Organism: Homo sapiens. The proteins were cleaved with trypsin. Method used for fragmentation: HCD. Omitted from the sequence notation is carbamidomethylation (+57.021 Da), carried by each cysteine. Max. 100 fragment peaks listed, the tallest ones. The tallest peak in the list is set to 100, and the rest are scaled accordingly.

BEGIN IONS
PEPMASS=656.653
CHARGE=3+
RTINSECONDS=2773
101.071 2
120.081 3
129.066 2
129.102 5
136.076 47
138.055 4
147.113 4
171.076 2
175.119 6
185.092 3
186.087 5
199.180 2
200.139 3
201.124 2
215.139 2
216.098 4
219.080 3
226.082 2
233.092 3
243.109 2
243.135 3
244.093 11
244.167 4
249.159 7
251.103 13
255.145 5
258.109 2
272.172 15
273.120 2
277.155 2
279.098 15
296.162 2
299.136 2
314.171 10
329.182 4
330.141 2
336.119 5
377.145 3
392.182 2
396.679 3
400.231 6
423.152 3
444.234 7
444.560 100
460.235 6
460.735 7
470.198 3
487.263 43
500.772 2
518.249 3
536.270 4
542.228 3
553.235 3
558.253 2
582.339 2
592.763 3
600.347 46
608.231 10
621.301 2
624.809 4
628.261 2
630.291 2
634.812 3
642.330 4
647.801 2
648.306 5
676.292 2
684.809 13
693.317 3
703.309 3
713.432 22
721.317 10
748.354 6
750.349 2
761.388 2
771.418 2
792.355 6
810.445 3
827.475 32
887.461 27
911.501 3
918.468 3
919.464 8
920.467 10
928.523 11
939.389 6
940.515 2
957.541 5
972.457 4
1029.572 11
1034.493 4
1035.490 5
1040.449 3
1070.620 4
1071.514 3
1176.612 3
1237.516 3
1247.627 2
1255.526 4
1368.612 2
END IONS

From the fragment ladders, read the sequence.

For the precursor at m/z 656.653 in charge state 3+, the neutral mass is 1966.937 Da.

The y ions, taken from the C-terminus, build up from water plus a proton (19.018):
y1 175.119: +156.101 = R
y2 272.172: +97.053 = P
y3 400.231: +128.059 = Q
y4 487.263: +87.032 = S
y5 600.347: +113.084 = L/I
y6 713.432: +113.085 = L/I
y7 827.475: +114.043 = N
y8 928.523: +101.048 = T
y9 1029.572: +101.049 = T
y10 1176.612: +147.040 = M(+15.99)
Gap from the last y ion to MH+: 791.33 = an unresolved gap

b ladder from the N-terminus, baseline proton = 1.007:
b2 279.098: +278.091 = a gap consistent with D + Y, or F + M, or M + M(+15.99)
b3 336.119: +57.021 = G
b4 423.152: +87.033 = S
b6 608.231: +185.079 = a gap consistent with A + N, or G + Q
b7 721.317: +113.086 = L/I
b8 792.355: +71.038 = A
b9 939.389: +147.034 = M(+15.99)
b? 1255.526: +316.137 = a gap consistent with C(+57.02) + R
b? 1368.612: +113.086 = L/I

Result: (278.091 Da)GS(185.079 Da)LAM[+15.9949]TTNLLSQPR, incomplete where a mass is shown. Mass does not tell L from I, so L stands for either.

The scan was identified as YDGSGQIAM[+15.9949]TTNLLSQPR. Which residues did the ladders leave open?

278.091 = YD (calculated 278.090)
185.079 = GQ (calculated 185.080)
Its calculated mass is 1966.942 Da, and the precursor gives 1966.937.

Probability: 99%
Peak identities: 101.071 imm Q; 136.076 imm Y; 175.119 y1+; 186.087 GQ internal; 201.124 LS internal; 216.098 TN internal; 219.080 AM[+15.9949] internal; 251.103 a2+; 255.145 y2-NH3+; 272.172 y2+; 273.120 SGQ internal; 279.098 b2+; 329.182 TNL internal; 330.141 GSGQ internal; 336.119 b3+; 400.231 y3+; 423.152 b4+; 487.263 y4+; 582.339 y5-H2O+; 600.347 y5+; 608.231 b6+; 693.317 a7+; 703.309 b7-H2O+; 713.432 y6+; 721.317 b7+; 792.355 b8+; 810.445 y7-NH3+; 827.475 y7+; 911.501 y8-NH3+; 928.523 y8+; 939.389 b9+; 1029.572 y9+; 1176.612 y10+; 1237.516 b12-H2O+; 1255.526 b12+; 1368.612 b13+